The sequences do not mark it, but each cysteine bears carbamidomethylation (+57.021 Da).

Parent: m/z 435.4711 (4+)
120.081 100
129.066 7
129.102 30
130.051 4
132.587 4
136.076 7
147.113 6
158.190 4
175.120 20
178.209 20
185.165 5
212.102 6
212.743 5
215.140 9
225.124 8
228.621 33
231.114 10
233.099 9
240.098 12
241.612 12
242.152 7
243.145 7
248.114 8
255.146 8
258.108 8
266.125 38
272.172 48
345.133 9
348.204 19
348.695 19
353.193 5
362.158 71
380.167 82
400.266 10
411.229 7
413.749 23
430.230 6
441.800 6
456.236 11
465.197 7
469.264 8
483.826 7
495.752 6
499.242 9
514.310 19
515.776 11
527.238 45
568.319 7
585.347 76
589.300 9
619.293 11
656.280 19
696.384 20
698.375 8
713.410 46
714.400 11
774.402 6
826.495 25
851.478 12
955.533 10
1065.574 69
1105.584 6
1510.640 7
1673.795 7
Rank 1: HQNFEQELQANKPR
How sure: 0.99
Next best: n/a
Modified residues: none
Molecular formula: C74H115N25O24
Calculated monoisotopic mass: 1737.8547 Da
Precursor mass error: +0.4 ppm
Matched intensity: 70%
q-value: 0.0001
Neutral mass: 1737.855 Da
Peak labels: [(175.120, "y1"), (272.172, "y2"), (400.266, "y3"), (514.310, "y4"), (585.347, "y5"), (713.410, "y6"), (826.495, "y7"), (413.749, "y7 2+"), (955.533, "y8"), (266.125, "b2"), (380.167, "b3"), (527.238, "b4"), (656.280, "b5"), (255.146, "y2-NH3"), (568.319, "y5-NH3"), (696.384, "y6-NH3"), (348.695, "y6-NH3 2+"), (469.264, "y8-H2O 2+"), (1065.574, "y9-H2O"), (248.114, "b2-H2O"), (362.158, "b3-H2O"), (499.242, "a4"), (240.098, "int EQ-H2O"), (242.152, "int LQ"), (243.145, "int NK"), (258.108, "int EQ"), (120.081, "imm. F")]

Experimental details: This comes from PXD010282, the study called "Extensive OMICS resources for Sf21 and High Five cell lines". The study's record names Spodoptera frugiperda and Trichoplusia ni. Experimental condition: strain: High Five; material: cells; extract: tryptic peptides, high pH reversed-phase prefractionated; method: MaxQuant Andromeda peak list, HCD FTMS. Digestion was done with trypsin. Note that fragments of known charge are reported as if singly charged.